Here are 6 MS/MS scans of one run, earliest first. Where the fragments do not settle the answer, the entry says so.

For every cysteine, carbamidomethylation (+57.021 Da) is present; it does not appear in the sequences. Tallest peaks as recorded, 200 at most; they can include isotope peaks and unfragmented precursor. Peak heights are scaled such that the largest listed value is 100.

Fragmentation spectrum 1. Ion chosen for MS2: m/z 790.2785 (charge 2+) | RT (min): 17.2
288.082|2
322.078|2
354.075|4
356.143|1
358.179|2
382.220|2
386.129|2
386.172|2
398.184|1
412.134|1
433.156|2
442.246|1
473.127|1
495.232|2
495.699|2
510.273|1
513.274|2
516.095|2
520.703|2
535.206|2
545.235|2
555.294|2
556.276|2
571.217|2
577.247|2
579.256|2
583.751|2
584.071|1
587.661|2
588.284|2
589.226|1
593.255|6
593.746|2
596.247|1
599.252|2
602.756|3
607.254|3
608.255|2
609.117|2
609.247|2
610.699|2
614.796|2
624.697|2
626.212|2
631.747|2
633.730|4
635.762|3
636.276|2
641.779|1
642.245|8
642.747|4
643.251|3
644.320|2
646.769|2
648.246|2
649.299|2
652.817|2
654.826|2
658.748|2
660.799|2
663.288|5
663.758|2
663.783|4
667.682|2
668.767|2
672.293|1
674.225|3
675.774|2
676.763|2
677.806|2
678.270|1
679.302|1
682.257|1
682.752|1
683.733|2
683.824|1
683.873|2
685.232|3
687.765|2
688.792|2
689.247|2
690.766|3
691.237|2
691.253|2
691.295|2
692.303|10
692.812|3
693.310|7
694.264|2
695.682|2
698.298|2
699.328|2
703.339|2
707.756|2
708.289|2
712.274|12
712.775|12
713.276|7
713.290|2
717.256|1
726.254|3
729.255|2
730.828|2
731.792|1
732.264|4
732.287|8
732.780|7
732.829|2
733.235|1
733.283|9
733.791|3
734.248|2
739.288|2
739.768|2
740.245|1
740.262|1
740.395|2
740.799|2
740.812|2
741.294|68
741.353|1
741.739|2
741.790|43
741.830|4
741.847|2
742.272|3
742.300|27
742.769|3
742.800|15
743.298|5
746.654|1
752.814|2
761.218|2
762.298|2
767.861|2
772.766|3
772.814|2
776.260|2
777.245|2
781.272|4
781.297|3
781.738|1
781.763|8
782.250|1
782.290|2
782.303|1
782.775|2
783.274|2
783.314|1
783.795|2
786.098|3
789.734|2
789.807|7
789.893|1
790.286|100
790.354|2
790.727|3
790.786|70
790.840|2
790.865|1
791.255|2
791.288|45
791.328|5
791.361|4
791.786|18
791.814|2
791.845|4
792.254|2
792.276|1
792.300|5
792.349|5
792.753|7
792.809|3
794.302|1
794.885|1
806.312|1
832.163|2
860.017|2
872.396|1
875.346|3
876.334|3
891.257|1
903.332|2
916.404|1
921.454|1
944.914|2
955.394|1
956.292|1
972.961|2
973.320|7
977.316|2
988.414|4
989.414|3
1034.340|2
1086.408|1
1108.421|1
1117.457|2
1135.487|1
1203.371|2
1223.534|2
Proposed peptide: TPS(+79.97)QLS(+79.97)DNNCRQ
Chance of being right: 98%
Other possibilities: none in contention
Molecular formula: C54H92N20O29P2S
Peak assignments:
577.247	y4
691.295	y5
806.312	y6
973.320	y7
1086.408	y8
691.237	y10^2
739.768	y11^2
607.254	b5
717.256	b11^2
875.346	y7-98
956.292	y7-17
988.414	y8-98
642.245	y10-98^2
690.766	y11-98^2
579.256	a5
741.294	precursor-98^2
781.272	precursor-18^2
781.763	precursor-17^2
790.286	precursor^2
608.255	b5 M+1
642.747	y10-98^2 M+1
643.251	y10-98^2 M+2
741.790	precursor-98^2 M+1
790.786	precursor^2 M+1
989.414	y8-98 M+1

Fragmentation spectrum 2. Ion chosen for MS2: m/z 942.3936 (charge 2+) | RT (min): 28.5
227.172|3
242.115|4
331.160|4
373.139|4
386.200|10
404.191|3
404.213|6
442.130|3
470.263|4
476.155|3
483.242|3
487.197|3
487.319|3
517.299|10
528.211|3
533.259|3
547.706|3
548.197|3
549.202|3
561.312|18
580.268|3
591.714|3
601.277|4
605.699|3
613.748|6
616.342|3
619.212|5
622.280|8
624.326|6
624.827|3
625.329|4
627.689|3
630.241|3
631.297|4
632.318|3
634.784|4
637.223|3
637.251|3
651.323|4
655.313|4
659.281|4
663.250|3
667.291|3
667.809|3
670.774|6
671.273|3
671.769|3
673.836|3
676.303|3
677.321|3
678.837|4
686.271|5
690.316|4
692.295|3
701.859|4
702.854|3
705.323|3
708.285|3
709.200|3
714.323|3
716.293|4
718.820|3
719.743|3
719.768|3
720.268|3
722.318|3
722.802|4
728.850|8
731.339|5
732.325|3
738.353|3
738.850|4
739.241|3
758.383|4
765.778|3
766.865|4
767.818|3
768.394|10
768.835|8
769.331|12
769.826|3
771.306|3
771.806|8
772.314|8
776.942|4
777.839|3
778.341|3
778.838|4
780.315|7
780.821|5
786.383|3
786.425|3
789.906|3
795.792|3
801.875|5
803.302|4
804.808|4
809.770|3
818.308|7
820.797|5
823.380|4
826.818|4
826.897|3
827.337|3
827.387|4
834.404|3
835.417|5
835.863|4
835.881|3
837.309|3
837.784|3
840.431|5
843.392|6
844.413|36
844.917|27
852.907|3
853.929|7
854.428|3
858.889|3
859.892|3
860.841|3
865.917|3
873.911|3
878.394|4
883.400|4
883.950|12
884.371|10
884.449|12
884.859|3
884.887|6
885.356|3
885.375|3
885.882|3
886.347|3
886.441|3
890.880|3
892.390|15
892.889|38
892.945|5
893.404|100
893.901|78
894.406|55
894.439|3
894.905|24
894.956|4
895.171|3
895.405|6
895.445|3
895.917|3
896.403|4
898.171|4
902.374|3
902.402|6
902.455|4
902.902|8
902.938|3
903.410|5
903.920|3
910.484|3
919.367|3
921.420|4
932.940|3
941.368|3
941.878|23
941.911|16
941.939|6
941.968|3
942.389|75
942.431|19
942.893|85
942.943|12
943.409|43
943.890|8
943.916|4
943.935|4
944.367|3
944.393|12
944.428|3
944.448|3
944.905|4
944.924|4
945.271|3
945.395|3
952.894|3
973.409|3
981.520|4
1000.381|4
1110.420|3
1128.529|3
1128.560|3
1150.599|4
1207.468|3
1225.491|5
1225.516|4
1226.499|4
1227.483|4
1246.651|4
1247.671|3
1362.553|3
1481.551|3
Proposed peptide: LIQS(+79.97)HPES(+79.97)AEDLQEK
Chance of being right: 90%
Other possibilities: none in contention
Molecular formula: C73H120N20O34P2
Peak assignments:
404.213	y3
517.299	y4
632.318	y5
1225.491	y10
1362.553	y11
227.172	b2
659.281	b5
804.808	b13^2
386.200	y3-18
1110.420	y9-18
1207.468	y10-18
716.293	y12-98^2
780.315	y13-98^2
820.797	y13-17^2
561.312	b5-98
631.297	a5
893.404	precursor-98^2
942.389	precursor^2
709.200	PES(+79.97)AED internal
780.821	y13-98^2 M+1
893.901	precursor-98^2 M+1
894.406	precursor-98^2 M+2
894.905	precursor-98^2 M+3
942.893	precursor^2 M+1
1226.499	y10 M+1

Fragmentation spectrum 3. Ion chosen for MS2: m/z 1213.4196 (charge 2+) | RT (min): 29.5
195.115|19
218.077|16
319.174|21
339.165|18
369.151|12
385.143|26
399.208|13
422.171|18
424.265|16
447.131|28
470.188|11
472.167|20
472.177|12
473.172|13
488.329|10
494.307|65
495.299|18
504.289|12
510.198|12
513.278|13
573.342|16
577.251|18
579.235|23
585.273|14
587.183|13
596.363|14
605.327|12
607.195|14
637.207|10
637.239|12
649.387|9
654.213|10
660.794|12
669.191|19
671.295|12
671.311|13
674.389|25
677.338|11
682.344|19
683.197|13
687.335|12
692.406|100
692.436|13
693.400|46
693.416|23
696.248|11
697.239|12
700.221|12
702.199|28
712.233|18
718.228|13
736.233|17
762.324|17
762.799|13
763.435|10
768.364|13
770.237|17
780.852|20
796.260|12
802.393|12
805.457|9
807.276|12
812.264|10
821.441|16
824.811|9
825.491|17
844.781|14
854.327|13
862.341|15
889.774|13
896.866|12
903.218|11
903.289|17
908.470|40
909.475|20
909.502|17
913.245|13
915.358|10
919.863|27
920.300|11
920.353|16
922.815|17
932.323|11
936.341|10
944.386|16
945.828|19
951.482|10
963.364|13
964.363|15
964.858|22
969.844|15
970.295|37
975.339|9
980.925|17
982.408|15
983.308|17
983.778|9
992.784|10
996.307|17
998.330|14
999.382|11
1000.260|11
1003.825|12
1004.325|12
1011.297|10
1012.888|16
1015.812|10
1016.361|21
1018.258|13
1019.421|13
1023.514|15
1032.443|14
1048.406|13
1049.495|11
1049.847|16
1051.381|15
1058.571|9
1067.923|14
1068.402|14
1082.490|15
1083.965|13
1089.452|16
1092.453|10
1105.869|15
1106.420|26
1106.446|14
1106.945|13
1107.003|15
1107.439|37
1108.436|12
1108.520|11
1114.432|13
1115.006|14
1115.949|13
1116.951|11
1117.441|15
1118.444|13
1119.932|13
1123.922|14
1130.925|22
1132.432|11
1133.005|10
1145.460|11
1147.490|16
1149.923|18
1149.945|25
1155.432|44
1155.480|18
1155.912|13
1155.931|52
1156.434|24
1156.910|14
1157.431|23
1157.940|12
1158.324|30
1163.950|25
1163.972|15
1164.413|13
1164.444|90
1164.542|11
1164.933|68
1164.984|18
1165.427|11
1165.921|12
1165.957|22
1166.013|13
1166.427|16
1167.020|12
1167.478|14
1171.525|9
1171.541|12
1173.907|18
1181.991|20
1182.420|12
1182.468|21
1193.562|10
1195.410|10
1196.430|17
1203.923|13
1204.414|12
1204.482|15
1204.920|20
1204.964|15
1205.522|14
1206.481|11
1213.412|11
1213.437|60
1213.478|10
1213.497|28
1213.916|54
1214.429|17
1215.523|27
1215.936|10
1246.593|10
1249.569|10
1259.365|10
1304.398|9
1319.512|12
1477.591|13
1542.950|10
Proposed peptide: ESDASMDS(+79.97)DAS(+79.97)M(+15.99)DSEPTPHLK
Chance of being right: 65%
Other possibilities: ES(+79.97)DASMDSDAS(+79.97)M(+15.99)DSEPTPHLK (confidence 5%); ESDAS(+79.97)MDSDAS(+79.97)M(+15.99)DSEPTPHLK (confidence 5%); ES(+79.97)DASMDS(+79.97)DASM(+15.99)DSEPTPHLK (confidence 5%); something else (confidence 20%)
The peaks do not settle the modification site.
Peak assignments for the leading candidate:
494.307	y4
692.406	y6
821.441	y7
908.470	y8
1023.514	y9
736.233	b7
903.218	b8
1018.258	b9
674.389	y6-18
577.251	y10-17^2
1319.512	y11-18
854.327	y15-98^2
919.863	y16-98^2
963.364	y17-98^2
1003.825	y17-17^2
472.167	b5-18
718.228	b7-18
920.300	b9-98
1000.260	b9-18
1158.324	b11-98
1164.444	precursor-98^2
1213.412	precursor^2
909.475	y8 M+1
1004.325	y17-17^2 M+1

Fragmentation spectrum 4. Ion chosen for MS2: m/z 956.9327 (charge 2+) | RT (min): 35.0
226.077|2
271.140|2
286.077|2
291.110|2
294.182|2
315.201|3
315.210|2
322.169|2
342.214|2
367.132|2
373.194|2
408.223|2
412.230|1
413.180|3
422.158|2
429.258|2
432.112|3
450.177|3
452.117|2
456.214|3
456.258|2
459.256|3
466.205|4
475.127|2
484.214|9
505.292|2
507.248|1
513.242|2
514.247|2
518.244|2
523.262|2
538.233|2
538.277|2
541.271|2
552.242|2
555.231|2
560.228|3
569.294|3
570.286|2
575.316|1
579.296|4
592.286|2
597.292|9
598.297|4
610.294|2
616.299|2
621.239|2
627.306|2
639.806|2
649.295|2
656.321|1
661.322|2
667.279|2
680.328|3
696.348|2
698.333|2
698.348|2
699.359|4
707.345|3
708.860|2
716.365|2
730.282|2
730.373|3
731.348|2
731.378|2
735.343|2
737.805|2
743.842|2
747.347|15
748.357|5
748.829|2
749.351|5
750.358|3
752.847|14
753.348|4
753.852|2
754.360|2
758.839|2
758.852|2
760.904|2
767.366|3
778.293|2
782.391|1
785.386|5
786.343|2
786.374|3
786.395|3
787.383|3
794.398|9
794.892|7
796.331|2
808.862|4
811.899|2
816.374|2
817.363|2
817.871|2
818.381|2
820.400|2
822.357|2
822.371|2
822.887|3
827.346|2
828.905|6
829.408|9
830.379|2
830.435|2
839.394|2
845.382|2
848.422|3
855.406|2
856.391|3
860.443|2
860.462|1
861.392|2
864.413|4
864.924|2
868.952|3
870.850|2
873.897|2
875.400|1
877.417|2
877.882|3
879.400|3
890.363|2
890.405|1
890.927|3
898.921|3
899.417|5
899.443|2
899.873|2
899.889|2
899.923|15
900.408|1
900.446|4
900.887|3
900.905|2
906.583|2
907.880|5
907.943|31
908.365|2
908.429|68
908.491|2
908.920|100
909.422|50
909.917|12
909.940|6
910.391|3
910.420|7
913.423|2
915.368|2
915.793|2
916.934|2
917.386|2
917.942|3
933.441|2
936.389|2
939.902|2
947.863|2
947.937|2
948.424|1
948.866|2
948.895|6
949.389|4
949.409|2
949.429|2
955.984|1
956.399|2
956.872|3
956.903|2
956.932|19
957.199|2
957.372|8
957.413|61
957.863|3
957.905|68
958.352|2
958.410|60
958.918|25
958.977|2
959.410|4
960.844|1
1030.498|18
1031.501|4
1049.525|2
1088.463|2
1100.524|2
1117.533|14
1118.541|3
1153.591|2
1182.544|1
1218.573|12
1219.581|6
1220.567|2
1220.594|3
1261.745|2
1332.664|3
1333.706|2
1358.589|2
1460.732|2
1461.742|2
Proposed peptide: SAS(+79.97)QGALTSPSVSFSNHR
Chance of being right: 90%
Other possibilities: S(+79.97)ASQGALTSPSVSFSNHR (confidence 5%)
The peaks do not settle the modification site.
Molecular formula: C76H122N25O31P
Peak assignments for the leading candidate:
513.242	y4
747.347	y6
933.441	y8
1030.498	y9
1117.533	y10
1218.573	y11
730.373	y14^2
794.398	y15^2
877.882	y16^2
913.423	y17^2
796.331	b8
829.408	y7-17
507.248	y9-17^2
1100.524	y10-17
828.905	y16-98^2
864.413	y17-98^2
413.180	b5-98
484.214	b6-98
597.292	b7-98
698.348	b8-98
778.293	b8-18
785.386	b9-98
907.943	precursor-98^2
947.937	precursor-18^2
948.424	precursor-17^2
598.297	b7-98 M+1
748.357	y6 M+1
786.395	b9-98 M+1
794.892	y15^2 M+1
1031.501	y9 M+1
1118.541	y10 M+1
1219.581	y11 M+1
1220.594	y11 M+2

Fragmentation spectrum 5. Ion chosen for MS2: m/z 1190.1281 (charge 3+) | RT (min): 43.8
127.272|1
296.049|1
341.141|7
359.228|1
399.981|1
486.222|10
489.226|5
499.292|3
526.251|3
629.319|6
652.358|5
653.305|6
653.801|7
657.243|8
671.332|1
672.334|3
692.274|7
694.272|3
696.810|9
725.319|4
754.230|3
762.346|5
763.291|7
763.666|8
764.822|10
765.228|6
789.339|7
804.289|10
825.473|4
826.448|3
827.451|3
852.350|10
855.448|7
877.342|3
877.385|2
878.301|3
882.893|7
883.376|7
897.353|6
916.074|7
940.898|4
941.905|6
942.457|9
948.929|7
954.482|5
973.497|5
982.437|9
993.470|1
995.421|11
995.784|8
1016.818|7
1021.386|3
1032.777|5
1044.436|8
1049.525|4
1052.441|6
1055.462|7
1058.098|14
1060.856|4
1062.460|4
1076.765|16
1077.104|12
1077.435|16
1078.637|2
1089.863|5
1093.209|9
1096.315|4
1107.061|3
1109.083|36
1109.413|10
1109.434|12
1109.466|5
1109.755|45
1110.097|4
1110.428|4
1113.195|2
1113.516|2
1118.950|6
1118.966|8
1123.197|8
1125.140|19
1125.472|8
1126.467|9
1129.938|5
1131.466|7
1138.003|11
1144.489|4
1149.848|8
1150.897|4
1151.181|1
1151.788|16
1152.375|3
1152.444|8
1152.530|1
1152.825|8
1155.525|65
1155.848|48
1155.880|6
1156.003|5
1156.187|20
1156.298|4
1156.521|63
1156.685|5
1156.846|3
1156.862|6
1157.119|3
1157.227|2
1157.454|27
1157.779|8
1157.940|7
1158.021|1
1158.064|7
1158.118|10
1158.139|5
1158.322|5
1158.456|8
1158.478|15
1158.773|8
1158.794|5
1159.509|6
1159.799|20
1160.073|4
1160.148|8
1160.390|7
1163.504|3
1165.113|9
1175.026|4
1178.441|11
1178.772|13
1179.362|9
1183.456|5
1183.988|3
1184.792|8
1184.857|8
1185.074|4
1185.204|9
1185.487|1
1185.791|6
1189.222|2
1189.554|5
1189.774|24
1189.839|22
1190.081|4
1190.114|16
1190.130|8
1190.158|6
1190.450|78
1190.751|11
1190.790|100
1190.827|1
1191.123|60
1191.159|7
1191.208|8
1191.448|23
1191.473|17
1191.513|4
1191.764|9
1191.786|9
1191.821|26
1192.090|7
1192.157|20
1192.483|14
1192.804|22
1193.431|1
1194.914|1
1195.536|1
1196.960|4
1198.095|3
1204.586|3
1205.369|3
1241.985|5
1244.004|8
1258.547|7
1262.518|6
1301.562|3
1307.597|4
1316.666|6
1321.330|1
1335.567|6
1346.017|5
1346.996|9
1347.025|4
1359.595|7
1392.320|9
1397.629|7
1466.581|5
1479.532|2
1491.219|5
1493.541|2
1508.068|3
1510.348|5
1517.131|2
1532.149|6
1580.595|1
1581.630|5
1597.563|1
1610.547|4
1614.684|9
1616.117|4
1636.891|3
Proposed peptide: DQPS(+79.97)PCLS(+79.97)SAEDSGVDEGQGSPSEMVHSSEFR
Chance of being right: 70%
Other possibilities: DQPS(+79.97)PCLSS(+79.97)AEDSGVDEGQGSPSEMVHSSEFR (confidence 10%); something else (confidence 20%)
The peaks do not settle the modification site.
Peak assignments for the leading candidate:
762.346	y6
696.810	y12^2
725.319	y13^2
789.339	y14^2
1118.966	y21^2
1262.518	y24^2
1346.017	y25^2
1109.083	y30^3
341.141	b3
765.228	b6
878.301	b7
1052.441	y20-18^2
1157.454	precursor-98^3
1190.114	precursor^3
1109.413	y30^3 M+1
1157.779	precursor-98^3 M+1

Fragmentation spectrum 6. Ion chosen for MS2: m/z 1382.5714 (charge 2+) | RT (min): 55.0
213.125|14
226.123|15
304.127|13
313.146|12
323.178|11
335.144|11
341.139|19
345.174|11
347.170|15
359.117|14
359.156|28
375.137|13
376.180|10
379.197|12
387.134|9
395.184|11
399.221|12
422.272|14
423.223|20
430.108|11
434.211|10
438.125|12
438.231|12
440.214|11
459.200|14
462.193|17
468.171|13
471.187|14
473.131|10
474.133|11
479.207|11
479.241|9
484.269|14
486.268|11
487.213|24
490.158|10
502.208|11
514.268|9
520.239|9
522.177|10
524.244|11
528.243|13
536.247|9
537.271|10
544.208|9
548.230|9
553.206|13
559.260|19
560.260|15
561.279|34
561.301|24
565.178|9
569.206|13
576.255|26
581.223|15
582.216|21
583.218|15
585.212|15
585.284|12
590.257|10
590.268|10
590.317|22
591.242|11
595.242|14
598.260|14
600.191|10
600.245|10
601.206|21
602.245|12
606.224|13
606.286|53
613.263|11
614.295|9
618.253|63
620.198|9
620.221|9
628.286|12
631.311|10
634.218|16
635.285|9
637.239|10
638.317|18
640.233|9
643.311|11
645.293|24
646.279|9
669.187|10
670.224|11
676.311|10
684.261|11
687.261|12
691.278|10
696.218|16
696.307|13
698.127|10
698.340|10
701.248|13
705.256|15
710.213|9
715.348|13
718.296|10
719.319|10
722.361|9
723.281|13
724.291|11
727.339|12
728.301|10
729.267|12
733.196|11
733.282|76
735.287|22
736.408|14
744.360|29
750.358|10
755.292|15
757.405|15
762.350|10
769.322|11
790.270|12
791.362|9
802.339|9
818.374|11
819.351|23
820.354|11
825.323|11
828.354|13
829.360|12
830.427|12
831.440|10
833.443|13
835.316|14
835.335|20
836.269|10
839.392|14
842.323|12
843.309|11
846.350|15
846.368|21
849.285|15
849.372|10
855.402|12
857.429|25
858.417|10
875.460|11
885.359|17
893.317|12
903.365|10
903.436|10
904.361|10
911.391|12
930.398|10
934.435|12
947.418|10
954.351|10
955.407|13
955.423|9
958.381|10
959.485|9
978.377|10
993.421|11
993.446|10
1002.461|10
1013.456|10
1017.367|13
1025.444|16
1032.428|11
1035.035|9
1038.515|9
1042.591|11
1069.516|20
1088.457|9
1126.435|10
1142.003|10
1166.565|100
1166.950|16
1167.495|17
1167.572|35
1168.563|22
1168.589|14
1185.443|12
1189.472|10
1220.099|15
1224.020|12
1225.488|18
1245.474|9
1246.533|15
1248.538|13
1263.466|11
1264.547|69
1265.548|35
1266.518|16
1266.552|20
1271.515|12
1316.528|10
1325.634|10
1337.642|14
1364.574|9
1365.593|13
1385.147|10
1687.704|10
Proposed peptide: SGVDQMDLFGDM(+15.99)STPPDLNS(+79.97)PTESK
Chance of being right: 75%
Other possibilities: SGVDQMDLFGDM(+15.99)STPPDLNSPTES(+79.97)K (confidence 15%); something else (confidence 10%)
The peaks do not settle the modification site.
Peak assignments for the leading candidate:
561.279	y5
842.323	y7
955.407	y8
1167.495	y10
1264.547	y11
1365.593	y12
359.156	b4
487.213	b5
618.253	b6
733.282	b7
846.368	b8
993.421	b9
345.174	y3-18
744.360	y7-98
857.429	y8-98
1069.516	y10-98
1166.565	y11-98
1246.533	y11-18
718.296	y13-17^2
226.123	b3-18
341.139	b4-18
600.245	b6-18
828.354	b8-18
1032.428	b10-18
590.257	a6
818.374	a8
423.223	PPDL internal
440.214	PDLN internal
490.158	DQMD internal
829.360	b8-18 M+1
1167.572	y11-98 M+1
1265.548	y11 M+1
1266.552	y11 M+2

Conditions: The sample under study is from Homo sapiens. Enzyme: trypsin. The peptides were measured on autoflex.